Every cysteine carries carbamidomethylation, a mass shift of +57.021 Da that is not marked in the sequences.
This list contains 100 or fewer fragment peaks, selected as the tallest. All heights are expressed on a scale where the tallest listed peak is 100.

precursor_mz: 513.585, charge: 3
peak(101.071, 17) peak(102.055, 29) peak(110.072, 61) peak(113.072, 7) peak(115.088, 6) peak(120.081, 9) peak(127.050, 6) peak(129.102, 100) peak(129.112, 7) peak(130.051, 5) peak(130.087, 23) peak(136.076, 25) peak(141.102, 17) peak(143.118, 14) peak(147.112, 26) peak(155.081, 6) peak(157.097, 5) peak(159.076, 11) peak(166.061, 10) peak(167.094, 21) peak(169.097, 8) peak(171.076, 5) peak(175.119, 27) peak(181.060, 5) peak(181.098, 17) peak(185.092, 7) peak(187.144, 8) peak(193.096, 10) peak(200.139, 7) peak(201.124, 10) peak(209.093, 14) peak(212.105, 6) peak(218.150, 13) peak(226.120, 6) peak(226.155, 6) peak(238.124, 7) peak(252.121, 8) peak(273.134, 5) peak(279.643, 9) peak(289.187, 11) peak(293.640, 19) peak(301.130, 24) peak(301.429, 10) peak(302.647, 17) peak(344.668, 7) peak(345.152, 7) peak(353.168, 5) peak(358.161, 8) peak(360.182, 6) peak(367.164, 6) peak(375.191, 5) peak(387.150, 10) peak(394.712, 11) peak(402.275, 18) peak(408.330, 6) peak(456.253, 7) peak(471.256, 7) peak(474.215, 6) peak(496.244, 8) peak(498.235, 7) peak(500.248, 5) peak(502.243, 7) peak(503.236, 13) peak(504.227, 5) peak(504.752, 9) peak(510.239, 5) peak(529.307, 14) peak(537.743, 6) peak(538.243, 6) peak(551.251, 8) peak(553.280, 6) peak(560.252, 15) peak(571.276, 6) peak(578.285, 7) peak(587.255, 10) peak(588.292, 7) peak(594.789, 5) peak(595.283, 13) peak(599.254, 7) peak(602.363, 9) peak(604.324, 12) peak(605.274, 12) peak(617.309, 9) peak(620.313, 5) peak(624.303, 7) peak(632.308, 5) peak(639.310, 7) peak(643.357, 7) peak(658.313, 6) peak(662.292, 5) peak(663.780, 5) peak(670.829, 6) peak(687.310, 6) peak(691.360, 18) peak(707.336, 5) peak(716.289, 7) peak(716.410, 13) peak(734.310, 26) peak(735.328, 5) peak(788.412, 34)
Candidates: {"QPSAHTEPSSDLAAK": "99%"}
Modifications: none
Chemical formula: C64H103N19O25
Theoretical neutral mass: 1537.7372 Da
Bonds covered: 9 of 14
Neutral mass: 1537.733 Da
Order not fixed by the main ion series: Q1-P2, S3-A4, H5-E7, S10-D11
Peak labels: [(129.10, "y1-H2O"), (110.07, "immonium H"), (788.41, "y8"), (102.06, "immonium E"), (147.11, "y1"), (734.31, "b7-NH3"), (130.09, "y1-NH3"), (691.36, "y7"), (402.28, "y4"), (101.07, "a1"), (302.65, "b6-H2O²⁺"), (209.09, "b2-NH3"), (218.15, "y2"), (503.24, "b5-H2O"), (605.27, "b6-NH3"), (604.32, "y6"), (289.19, "y3"), (394.71, "y8²⁺"), (387.15, "internal PSSD"), (201.12, "y2-NH3"), (252.12, "b5-H2O²⁺"), (200.14, "y2-H2O"), (578.29, "y11²⁺"), (367.16, "b4-NH3"), (226.12, "b2"), (504.23, "b5-NH3")]

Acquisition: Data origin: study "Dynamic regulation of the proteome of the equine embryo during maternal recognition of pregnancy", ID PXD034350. Sample species: Equus caballus. Embryo samples concentrated on 10K Amicon filters, short SDS-PAGE, in-gel reduction, alkylation, LysC and trypsin digestion; nano-LC on a 50 cm C18 EasySpray column coupled to a Q Exactive HF-X, data-dependent acquisition, MaxQuant analysis. Recorded for this sample: material: embryo (conceptus). Proteolysis: trypsin. The spectra were recorded with HCD fragmentation.